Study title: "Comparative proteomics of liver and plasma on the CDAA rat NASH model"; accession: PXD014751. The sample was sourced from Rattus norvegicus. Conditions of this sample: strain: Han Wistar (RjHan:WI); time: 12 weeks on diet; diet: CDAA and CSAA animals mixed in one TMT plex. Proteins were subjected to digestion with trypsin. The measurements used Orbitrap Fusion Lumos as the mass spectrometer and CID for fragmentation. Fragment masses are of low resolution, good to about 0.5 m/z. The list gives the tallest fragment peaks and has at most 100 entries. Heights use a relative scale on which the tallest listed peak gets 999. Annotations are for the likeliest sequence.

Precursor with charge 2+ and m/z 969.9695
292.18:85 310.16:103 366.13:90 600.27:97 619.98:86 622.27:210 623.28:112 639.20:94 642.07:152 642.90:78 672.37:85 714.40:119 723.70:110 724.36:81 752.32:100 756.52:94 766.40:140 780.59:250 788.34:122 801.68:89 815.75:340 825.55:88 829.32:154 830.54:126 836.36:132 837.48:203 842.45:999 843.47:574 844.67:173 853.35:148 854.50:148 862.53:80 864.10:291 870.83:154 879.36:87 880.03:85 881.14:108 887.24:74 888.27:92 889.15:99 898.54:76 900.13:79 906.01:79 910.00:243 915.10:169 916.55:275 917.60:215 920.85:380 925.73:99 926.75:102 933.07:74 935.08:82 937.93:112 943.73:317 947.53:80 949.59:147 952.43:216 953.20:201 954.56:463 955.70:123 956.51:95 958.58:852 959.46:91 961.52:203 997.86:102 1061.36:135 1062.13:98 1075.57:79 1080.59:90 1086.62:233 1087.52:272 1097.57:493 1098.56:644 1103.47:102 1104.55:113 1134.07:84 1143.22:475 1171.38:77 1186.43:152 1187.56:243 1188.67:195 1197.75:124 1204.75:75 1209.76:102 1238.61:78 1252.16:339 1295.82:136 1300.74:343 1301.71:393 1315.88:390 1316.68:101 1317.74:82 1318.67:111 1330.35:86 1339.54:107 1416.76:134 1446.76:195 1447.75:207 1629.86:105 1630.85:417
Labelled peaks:
mz,ion
310.16,y2
639.20,y5
752.32,y6
853.35,y7
1097.57,y9
1339.54,y11
600.27,b4
714.40,b5
842.45,b6
1086.62,b8
1187.56,b9
1300.74,b10
1629.86,b13
292.18,y2-H2O
622.27,y5-NH3
836.36,y7-NH3
623.28,y5-NH3 iso1
843.47,b6 iso1
1188.67,b9 iso1
Match: [TMT6plex]-QAGNNQPFTLDDVQY
Probability: 99%
Other possibilities: none found
Modified residues: a TMT 6/10/11-plex tag on the N-terminus | Formula: C82[13C]4H128N21[15N]O29 | Matched intensity: 24% | Bond coverage: 7 of 14 | Source protein: Hydroxymethylglutaryl-CoA synthase, mitochondrial (Hmgcs2, P22791) | Taxon: Rattus norvegicus | Specificity: one end was not made by the enzyme